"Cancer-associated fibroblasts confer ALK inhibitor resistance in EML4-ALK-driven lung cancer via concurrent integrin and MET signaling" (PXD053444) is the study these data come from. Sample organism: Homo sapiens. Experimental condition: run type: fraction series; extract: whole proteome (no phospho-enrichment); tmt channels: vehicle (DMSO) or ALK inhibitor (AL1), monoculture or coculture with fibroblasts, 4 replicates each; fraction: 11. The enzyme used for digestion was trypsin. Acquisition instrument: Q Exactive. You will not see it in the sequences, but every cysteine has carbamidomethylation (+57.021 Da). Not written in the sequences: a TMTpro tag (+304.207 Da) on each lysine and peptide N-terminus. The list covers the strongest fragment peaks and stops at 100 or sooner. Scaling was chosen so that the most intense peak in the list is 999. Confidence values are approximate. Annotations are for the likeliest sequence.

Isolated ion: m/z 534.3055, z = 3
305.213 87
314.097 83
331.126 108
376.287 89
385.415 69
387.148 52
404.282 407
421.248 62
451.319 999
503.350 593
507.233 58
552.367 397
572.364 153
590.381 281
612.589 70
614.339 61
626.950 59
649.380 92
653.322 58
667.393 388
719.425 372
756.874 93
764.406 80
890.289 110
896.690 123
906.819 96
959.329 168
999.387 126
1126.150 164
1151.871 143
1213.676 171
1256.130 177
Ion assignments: 451.319 y1 +K, 552.367 y2 +T, 667.393 y3 +D, 404.282 b1 +V, 503.350 b2 +V, 590.381 b3 +S, 719.425 b4 +E, 649.380 y3-H2O, 764.406 y4-NH3, 376.287 a1, 331.126 internal TND, 305.213 tag ion
Best hit: VVSETNDTK
Match confidence: 99%
Mass error: -1.1 ppm
Matched intensity: 65%
Bond coverage: 7 of 8
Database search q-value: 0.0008
Taxon: Homo sapiens
Observed mass: 1599.895 Da
Order taken from the database: T5-N6